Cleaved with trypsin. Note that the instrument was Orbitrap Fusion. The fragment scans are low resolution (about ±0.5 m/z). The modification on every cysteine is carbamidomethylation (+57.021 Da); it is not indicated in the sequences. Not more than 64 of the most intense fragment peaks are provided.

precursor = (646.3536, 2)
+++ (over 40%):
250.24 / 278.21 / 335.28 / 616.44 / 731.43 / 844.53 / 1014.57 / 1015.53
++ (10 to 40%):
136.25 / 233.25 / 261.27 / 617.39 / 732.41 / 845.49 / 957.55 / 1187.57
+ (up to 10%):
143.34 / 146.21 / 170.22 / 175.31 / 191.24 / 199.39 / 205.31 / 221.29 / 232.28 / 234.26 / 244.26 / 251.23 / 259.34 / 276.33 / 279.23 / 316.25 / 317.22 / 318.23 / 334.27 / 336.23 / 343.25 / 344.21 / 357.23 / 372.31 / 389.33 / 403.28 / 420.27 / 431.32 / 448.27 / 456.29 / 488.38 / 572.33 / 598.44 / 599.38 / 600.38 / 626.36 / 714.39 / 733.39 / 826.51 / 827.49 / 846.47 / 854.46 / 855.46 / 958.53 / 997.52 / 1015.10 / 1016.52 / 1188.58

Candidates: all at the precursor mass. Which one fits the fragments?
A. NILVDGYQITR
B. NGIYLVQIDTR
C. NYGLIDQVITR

Answer: C

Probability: 0.99
Peak labels: 175.31: y(1), 276.33: y(2), 389.33: y(3), 488.38: y(4), 616.44: y(5), 731.43: y(6), 844.53: y(7), 957.55: y(8), 1014.57: y(9), 278.21: b(2), 335.28: b(3), 448.27: b(4), 259.34: y(2)-17, 372.31: y(3)-17, 598.44: y(5)-18, 599.38: y(5)-17, 714.39: y(6)-17, 826.51: y(7)-18, 827.49: y(7)-17, 261.27: b(2)-17, 318.23: b(3)-17, 431.32: b(4)-17, 250.24: a(2), 420.27: a(4), 136.25: imm(Y), 600.38: y(5)-17+i, 617.39: y(5)+i, 732.41: y(6)+i, 845.49: y(7)+i, 958.53: y(8)+i